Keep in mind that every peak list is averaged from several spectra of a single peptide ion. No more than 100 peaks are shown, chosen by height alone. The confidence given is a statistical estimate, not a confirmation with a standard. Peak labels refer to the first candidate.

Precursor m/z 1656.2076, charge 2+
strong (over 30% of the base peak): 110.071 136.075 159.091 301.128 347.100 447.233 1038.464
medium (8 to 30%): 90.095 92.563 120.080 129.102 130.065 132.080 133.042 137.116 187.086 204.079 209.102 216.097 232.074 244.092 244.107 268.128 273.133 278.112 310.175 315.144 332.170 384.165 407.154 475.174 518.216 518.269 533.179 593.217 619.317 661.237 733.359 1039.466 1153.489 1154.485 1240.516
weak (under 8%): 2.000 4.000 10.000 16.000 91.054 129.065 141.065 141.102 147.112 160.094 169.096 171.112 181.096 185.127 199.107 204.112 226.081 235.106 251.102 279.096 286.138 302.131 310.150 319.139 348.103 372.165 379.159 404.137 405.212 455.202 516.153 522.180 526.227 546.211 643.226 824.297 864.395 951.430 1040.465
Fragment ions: 147.112 = y1 +K, 310.175 = y2 +Y, 447.233 = y3 +H, 518.269 = y4 +A, 619.317 = y5 +T, 733.359 = y6 +N, 864.395 = y7 +M, 951.430 = y8 +S, 1038.464 = y9 +S, 1153.489 = y10 +N[Deamidated], 1240.516 = y11 +S, 129.065 = b2 +AG, 315.144 = b3 +W, 475.174 = b4 +C[Carbamidomethyl], 546.211 = b5 +A, 661.237 = b6 +D, 824.297 = b7 +Y, 129.102 = y1-H2O, 643.226 = b6-H2O, 518.216 = a5, 171.112 = int(PT-CO), 181.096 = int(PT-H2O), 199.107 = int(PT), 204.079 = int(C[Carbamidomethyl]A-CO), 209.102 = int(AH), 216.097 = int(NT), 226.081 = int(NE-H2O), 232.074 = int(C[Carbamidomethyl]A), 235.106 = int(SF), 244.092 = int(NE), 244.107 = int(GW), 251.102 = int(DY-CO), 268.128 = int(PTS-H2O), 273.133 = int(HY-CO), 278.112 = int(YN), 279.096 = int(DY), 286.138 = int(PTS), 301.128 = int(HY), 310.150 = int(TAH), 347.100 = int(C[Carbamidomethyl]AD), 372.165 = int(AHY), 404.137 = int(GWC[Carbamidomethyl]), 407.154 = int(YNE), 522.180 = int(DYNE), 533.179 = int(WC[Carbamidomethyl]AD), 110.071 = immonium H, 120.080 = immonium F, 133.042 = immonium C(cam), 136.075 = immonium Y, 159.091 = immonium W, 160.094 = immonium W 13C, 302.131 = int(HY) 13C, 348.103 = int(C[Carbamidomethyl]AD) 13C, 1039.466 = y9 13C, 1040.465 = y9 13C2, 1154.485 = y10 13C
Leading candidate: AGWC[Carbamidomethyl]ADYNEPTSFLNTMLSN[Deamidated]SSMNTAHYK, probability 98%
Mods: carbamidomethylation on C4 and deamidation on N20 | Calculated mass: 3310.4005 Da | From protein: Periplasmic oligopeptide-binding protein OppA (oppA, P23843) | Residues: 440-468

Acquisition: This sample is of Escherichia coli origin. Precursors were fragmented using HCD.